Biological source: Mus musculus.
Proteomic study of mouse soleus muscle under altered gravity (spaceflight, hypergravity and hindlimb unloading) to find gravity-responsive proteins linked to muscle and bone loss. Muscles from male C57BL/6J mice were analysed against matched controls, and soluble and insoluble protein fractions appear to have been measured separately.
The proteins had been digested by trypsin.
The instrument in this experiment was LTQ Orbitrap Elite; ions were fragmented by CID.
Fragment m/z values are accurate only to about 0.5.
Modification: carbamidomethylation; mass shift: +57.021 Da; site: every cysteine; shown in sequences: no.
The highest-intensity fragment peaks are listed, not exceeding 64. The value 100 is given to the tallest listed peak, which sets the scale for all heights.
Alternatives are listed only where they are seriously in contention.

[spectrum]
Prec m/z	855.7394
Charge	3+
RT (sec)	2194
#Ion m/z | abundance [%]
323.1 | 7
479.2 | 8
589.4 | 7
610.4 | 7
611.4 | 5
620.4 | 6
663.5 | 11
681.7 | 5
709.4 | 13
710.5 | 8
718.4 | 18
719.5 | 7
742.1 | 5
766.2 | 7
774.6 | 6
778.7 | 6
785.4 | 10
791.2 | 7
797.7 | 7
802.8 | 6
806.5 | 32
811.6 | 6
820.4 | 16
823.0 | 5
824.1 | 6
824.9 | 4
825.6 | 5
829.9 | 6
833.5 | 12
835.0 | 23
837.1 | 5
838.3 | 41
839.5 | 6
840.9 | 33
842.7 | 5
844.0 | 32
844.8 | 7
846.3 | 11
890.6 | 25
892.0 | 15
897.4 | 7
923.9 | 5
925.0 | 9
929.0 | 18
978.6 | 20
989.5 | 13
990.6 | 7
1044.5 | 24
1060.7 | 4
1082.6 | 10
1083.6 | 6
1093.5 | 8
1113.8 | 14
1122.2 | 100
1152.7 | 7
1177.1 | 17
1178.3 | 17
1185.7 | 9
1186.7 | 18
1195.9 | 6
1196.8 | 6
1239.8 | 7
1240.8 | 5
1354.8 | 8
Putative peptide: [+42.0106]-HQGVM[+15.9949]VGMGQKDSYVGDEAQSKR
Confidence: moderate
Not ruled out: [+42.0106]-HQGVMVGM[+15.9949]GQKDSYVGDEAQSKR (very weak)
Observed mass: 2564.196 Da
Interpreted peaks (top candidate): y(5)+ = 589.4, y(11)++ = 620.4, y(6)+ = 718.4, y(6)+ isotope = 719.5, y(13)++ = 742.1, y(7)+ = 833.5, b(15)++ = 838.3, y(8)+ = 890.6, y(9)+ = 989.5, y(9)+ isotope = 990.6, y(10)+ = 1152.7, y(11)+ = 1239.8, y(11)+ isotope = 1240.8, y(12)+ = 1354.8